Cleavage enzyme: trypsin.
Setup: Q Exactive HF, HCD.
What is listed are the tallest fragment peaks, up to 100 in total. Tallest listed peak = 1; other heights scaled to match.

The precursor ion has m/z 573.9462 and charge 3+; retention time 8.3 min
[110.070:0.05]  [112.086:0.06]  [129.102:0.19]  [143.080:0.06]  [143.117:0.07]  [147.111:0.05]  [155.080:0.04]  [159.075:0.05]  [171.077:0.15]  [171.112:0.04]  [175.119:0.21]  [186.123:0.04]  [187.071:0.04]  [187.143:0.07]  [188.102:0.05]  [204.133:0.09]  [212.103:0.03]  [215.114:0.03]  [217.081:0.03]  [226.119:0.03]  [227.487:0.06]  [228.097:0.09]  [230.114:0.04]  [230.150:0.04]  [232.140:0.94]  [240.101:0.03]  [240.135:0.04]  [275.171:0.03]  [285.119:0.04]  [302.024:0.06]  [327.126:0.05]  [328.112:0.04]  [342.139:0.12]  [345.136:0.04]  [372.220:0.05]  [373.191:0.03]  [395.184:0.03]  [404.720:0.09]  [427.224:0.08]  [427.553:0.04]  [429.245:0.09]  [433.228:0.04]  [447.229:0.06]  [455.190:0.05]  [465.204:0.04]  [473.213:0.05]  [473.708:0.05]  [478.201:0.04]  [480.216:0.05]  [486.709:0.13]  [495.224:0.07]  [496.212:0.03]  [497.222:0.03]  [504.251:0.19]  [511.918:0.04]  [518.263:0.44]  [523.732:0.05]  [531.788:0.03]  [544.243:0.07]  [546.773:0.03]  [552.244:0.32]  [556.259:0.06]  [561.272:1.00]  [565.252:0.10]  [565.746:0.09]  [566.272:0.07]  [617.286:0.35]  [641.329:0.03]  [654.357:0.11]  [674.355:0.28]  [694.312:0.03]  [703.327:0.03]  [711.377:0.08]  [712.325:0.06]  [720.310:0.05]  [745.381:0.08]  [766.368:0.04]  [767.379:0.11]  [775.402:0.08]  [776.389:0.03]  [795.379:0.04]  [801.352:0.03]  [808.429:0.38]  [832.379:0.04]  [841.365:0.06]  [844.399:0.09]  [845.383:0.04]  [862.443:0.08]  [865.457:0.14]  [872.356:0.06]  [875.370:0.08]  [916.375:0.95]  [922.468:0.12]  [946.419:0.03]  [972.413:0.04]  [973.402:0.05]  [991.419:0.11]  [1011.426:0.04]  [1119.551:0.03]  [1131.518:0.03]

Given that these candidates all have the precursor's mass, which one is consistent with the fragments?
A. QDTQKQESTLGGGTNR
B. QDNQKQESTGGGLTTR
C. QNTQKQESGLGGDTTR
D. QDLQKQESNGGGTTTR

A: QDTQKQESTLGGGTNR. Ion matches (b and y): 11 for A, 1 for B, 2 for C and 1 for D.

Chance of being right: 98%
Peak identities: 112.09 [Imm-R-NH3] | 175.12 [y1] | 215.11 [y4-H2O²⁺] | 327.13 [b3-H2O] | 328.11 [b3-NH3] | 345.14 [b3] | 447.23 [y4] | 455.19 [b4-H2O] | 473.21 [b8²⁺] | 504.25 [y5] | 523.73 [b9²⁺] | 544.24 [y6-NH3] | 561.27 [y6] | 674.36 [y7] | 712.33 [b6-NH3] | 775.40 [y8] | 841.37 [b7-NH3] | 862.44 [y9] | 1119.55 [y11]